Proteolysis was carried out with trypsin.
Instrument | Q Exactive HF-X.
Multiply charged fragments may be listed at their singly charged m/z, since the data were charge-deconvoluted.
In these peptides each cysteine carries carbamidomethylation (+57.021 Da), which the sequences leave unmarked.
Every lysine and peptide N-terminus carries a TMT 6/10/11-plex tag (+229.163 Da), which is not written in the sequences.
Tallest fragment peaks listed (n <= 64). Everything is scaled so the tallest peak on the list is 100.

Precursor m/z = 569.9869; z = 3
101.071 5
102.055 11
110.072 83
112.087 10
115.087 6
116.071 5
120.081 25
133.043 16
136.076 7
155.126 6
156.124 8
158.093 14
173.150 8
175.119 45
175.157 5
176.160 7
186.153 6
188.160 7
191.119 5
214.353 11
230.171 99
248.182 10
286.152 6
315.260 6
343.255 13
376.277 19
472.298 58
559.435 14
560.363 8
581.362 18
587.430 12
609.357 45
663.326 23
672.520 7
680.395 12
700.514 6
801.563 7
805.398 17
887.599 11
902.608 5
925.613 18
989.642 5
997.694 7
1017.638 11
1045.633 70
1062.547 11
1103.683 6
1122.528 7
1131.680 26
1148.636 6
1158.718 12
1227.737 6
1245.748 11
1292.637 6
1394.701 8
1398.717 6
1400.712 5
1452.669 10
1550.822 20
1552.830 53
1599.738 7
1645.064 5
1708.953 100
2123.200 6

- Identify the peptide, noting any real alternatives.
    KLTEDLSCQR (prob. 99%)

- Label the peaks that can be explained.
  175.119: y1, 663.326: y5, 587.430: b1, 700.514: b2, 801.563: b3, 1045.633: b5, 1158.718: b6, 1245.748: b7, 158.093: y1-17, 286.152: y2-17, 1227.737: b7-18, 559.435: a1, 672.520: a2, 1017.638: a5, 101.071: imm(Q), 102.055: imm(E), 112.087: imm(R-17), 133.043: imm(C(cam)), 230.171: whole tag